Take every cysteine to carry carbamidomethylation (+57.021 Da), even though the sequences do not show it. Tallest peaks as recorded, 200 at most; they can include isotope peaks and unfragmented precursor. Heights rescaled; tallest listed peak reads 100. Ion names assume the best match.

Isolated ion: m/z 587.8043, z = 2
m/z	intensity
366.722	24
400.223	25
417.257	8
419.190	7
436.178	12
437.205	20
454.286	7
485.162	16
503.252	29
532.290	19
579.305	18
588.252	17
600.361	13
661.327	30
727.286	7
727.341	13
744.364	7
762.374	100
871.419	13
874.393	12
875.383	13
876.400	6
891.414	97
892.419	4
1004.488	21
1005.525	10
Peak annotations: 417.257 is y3; 532.290 is y4; 661.327 is y5; 762.374 is y6; 891.414 is y7; 1004.488 is y8; 744.364 is y6-H2O; 874.393 is y7-NH3; 437.205 is y7-H2O++; 892.419 is y7 isotope
Suggested sequence: GILETEDKNR
Assignment confidence: 99%
Chemical formula: C48H83N15O19
Monoisotopic mass: 1173.5990 Da
Explained intensity: 58%
Cleavages seen: 6 of 9
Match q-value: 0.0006
Precursor neutral mass: 1173.594 Da
Residues whose order the peaks leave open: G1-I2, K8-R10

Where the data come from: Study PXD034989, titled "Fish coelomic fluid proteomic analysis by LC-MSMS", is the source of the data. The enzyme used for digestion was trypsin. Recorded on timsTOF Pro.